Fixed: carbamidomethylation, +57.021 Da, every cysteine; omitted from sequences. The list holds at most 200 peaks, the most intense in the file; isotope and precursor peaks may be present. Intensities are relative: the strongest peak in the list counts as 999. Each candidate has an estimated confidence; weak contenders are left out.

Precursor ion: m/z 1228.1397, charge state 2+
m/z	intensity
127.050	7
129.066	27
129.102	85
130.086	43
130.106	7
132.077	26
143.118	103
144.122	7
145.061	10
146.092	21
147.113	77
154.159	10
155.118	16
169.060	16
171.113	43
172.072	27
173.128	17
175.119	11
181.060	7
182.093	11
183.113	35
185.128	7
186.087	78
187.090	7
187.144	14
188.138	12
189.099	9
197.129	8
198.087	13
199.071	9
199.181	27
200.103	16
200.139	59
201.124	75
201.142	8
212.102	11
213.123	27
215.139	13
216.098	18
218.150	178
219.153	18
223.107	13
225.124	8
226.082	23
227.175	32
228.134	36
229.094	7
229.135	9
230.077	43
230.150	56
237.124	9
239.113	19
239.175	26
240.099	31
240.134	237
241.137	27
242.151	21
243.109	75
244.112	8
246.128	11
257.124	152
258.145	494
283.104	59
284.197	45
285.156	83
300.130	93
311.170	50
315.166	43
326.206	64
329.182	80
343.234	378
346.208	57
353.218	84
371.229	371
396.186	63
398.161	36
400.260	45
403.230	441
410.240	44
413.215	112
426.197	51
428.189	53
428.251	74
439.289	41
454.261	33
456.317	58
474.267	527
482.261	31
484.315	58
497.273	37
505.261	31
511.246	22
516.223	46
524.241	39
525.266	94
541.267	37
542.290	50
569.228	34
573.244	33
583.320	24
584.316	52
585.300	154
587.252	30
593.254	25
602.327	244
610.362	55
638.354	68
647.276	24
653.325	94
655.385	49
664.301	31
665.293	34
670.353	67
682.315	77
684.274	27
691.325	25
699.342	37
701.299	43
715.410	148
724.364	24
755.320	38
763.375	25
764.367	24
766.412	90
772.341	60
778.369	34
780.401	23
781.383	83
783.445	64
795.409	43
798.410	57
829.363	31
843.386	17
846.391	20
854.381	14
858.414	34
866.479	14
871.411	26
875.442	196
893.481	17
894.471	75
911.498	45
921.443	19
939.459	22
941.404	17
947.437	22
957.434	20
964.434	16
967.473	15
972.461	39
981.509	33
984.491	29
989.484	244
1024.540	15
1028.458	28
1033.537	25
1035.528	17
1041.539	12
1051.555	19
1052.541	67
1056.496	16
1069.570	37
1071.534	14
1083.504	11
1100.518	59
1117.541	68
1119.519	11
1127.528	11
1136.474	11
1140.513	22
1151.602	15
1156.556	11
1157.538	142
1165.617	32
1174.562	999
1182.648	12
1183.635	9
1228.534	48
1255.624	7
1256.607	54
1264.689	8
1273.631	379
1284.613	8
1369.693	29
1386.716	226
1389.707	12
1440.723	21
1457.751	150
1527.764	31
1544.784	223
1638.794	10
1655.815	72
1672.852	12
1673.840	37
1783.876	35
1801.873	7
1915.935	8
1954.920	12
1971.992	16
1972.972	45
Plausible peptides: {"ISGILGNQQSALVGQNCLQAGQAK": 0.99}
Chemical formula: C102H175N33O35S
Monoisotopic mass: 2454.2649 Da
Precursor error: -0.0 ppm
Precursor neutral mass: 2454.265 Da
Order not shown by the fragments: I1-S2, G6-Q8
Matched peaks: 147.113 = y1 | 218.150 = y2 | 346.208 = y3 | 403.230 = y4 | 474.267 = y5 | 602.327 = y6 | 715.410 = y7 | 875.442 = y8 | 989.484 = y9 | 1117.541 = y10 | 1174.562 = y11 | 1273.631 = y12 | 1386.716 = y13 | 1457.751 = y14 | 1544.784 = y15 | 1672.852 = y16 | 201.124 = b2 | 258.145 = b3 | 371.229 = b4 | 484.315 = b5 | 911.498 = b9 | 1069.570 = b11 | 1182.648 = b12 | 129.102 = y1-H2O | 130.086 = y1-NH3 | 200.139 = y2-H2O | 329.182 = y3-NH3 | 585.300 = y6-NH3 | 858.414 = y8-NH3 | 972.461 = y9-NH3 | 1100.518 = y10-NH3 | 1157.538 = y11-NH3 | 1256.607 = y12-NH3 | 1369.693 = y13-NH3 | 1440.723 = y14-NH3 | 1527.764 = y15-NH3 | 1655.815 = y16-NH3 | 1783.876 = y17-NH3 | 183.113 = b2-H2O | 240.134 = b3-H2O | 353.218 = b4-H2O | 638.354 = b7-NH3 | 766.412 = b8-NH3 | 893.481 = b9-H2O | 894.471 = b9-NH3 | 981.509 = b10-NH3 | 1051.555 = b11-H2O | 1052.541 = b11-NH3 | 1165.617 = b12-NH3 | 1264.689 = b13-NH3 | 173.128 = a2 | 230.150 = a3 | 343.234 = a4 | 456.317 = a5 | 127.050 = int SG-H2O | 129.066 = int AG | 143.118 = int GI-CO | 145.061 = int SG | 171.113 = int GI | 172.072 = int GN | 185.128 = int AL | 186.087 = int GQ | 198.087 = int QS-H2O | 199.181 = int IL-CO | 200.103 = int QA | 216.098 = int QS | 227.175 = int IL | 242.151 = int LQ | 243.109 = int NQ | 257.124 = int QQ | 284.197 = int GIL | 285.156 = int LGN | 300.130 = int GNQ | 413.215 = int LGNQ | 428.189 = int GNQQ | 516.223 = int QNCL | 130.106 = y1-H2O isotope | 144.122 = int GI-CO isotope | 187.090 = int GQ isotope | 201.142 = y2-H2O isotope | 219.153 = y2 isotope | 241.137 = b3-H2O isotope | 244.112 = int NQ isotope

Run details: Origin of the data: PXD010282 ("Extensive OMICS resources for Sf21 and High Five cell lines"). Species in the dataset: Spodoptera frugiperda and Trichoplusia ni. The sample was digested using trypsin. Peaks come from MaxQuant's processed lists, in which most multiply charged fragments are given as 1+.